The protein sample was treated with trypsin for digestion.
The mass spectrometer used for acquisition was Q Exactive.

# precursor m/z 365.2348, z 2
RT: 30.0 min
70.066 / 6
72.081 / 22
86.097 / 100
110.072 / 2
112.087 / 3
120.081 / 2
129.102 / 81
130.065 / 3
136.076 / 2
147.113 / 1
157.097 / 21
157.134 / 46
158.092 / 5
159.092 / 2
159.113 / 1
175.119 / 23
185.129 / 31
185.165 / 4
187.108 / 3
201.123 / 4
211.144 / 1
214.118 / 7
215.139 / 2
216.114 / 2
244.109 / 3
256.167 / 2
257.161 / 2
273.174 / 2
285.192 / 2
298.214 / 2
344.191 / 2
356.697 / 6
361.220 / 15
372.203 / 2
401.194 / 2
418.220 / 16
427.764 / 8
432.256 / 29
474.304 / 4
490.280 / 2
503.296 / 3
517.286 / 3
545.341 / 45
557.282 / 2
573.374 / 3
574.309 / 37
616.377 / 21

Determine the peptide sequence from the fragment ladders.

Charge 2+ and m/z 365.2348 put the neutral mass of the precursor at 728.455 Da.

y series, C-terminal end first, starting from the mass of water plus a proton (19.018):
y1 175.119: +156.101 = R
y3 361.220: +186.101 = a gap that fits S + V (order open)
y4 432.256: +71.036 = A
y5 545.341: +113.085 = L/I
y6 616.377: +71.036 = A
Delta mass, final y ion to intact peptide (MH+): 113.09 = L/I

b series, N-terminal end first, starting from the mass of a proton (1.007):
b2 185.129: +184.122 = a gap that fits A + L/I (order open)
b3 298.214: +113.085 = L/I

Sequence with mass gaps: LALA{186.101}R. Mass does not tell L from I, so L stands for either.

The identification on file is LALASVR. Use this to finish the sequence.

- SV: calculated 186.100, observed 186.101
Its calculated mass is 728.454 Da, and the precursor gives 728.455.

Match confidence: 99%
Assignments: [(72.081, "Imm-V"), (86.097, "Imm-L/I"), (112.087, "Imm-R-NH3"), (157.134, "a2"), (158.092, "y1-NH3"), (159.113, "int(SV-CO)"), (175.119, "y1"), (185.129, "b2"), (187.108, "int(SV)"), (256.167, "int(ALA)"), (257.161, "y2-NH3"), (273.174, "y5^2"), (298.214, "b3"), (344.191, "y3-NH3"), (361.220, "y3"), (432.256, "y4"), (545.341, "y5"), (616.377, "y6")]
Apparently also in the isolation window: GVGVGWR (2+), giving b2 157.097, b3 214.118, y3 418.220, y4 517.286, y5 574.309